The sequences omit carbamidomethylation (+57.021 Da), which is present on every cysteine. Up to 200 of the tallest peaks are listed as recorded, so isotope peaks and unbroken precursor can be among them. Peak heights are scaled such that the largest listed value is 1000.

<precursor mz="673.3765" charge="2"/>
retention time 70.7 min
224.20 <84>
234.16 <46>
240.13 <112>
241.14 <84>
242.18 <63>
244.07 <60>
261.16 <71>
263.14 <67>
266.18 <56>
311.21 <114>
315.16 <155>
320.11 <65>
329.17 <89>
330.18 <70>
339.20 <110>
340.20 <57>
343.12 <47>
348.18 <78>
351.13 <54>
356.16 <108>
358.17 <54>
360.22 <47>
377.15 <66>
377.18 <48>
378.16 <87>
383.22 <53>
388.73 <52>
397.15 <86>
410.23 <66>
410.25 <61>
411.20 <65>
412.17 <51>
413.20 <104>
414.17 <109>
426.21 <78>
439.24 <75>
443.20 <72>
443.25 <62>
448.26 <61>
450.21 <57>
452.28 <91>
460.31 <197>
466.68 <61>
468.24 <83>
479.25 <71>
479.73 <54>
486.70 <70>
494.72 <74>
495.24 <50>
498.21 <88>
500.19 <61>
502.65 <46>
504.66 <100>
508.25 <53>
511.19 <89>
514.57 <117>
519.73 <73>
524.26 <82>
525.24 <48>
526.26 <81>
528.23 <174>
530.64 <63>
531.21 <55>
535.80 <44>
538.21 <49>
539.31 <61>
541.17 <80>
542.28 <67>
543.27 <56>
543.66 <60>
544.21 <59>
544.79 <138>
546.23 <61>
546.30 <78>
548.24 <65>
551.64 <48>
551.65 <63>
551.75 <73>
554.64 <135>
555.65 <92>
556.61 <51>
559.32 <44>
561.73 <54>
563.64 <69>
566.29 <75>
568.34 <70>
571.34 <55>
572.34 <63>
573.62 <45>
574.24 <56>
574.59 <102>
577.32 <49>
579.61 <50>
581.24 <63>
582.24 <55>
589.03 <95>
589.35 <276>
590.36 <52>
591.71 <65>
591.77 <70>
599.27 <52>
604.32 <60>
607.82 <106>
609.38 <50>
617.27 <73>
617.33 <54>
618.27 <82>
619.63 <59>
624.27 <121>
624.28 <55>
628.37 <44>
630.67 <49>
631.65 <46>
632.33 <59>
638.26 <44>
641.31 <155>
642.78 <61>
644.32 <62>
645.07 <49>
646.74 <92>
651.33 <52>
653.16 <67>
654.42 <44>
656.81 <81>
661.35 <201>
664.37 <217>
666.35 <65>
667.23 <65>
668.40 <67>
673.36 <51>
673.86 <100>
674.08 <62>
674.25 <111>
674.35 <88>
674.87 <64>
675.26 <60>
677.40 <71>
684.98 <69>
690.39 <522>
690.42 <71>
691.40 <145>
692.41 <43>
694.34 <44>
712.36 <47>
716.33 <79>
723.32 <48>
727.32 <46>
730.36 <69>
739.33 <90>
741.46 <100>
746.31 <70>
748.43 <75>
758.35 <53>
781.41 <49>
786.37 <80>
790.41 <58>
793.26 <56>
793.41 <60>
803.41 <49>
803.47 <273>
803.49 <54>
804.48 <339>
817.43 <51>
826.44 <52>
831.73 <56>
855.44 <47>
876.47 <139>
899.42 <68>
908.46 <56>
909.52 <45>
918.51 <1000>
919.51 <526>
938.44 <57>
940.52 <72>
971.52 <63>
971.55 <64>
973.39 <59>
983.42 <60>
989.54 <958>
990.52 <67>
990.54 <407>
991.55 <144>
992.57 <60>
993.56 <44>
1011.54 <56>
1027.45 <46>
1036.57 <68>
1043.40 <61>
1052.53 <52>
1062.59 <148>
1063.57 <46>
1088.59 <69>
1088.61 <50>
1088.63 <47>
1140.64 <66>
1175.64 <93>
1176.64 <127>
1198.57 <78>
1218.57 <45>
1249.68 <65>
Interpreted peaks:
mz,ion
918.51,y8
989.54,y9
919.51,y8 iso1
690.39,y6
990.54,y9 iso1
589.35,y5
803.47,y7
664.37,p-H2O++
460.31,y4
691.40,y6 iso1
991.55,y9 iso2
1176.64,y11 iso1
240.13,b3-H2O
339.20,b4-H2O
1175.64,y11
410.23,b5-H2O
242.18,y2-H2O
971.52,y9-H2O
543.27,b6
571.34,y5-H2O
1088.61,y10
535.80,y10-H2O++
Interpretation: GLSVADLTESILK (99%)
Modifications: none | Chemical formula: C59H104N14O21 | Share of listed intensity explained: 30% | Specificity: one end was not made by the enzyme | Order not fixed by the main ion series: G1-L2, S10-K13

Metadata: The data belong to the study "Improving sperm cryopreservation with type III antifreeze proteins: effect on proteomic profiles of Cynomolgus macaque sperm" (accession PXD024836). Sample details: organism: Macaca fascicularis; material: sperm. Enzyme: trypsin. Acquisition was done on timsTOF Pro.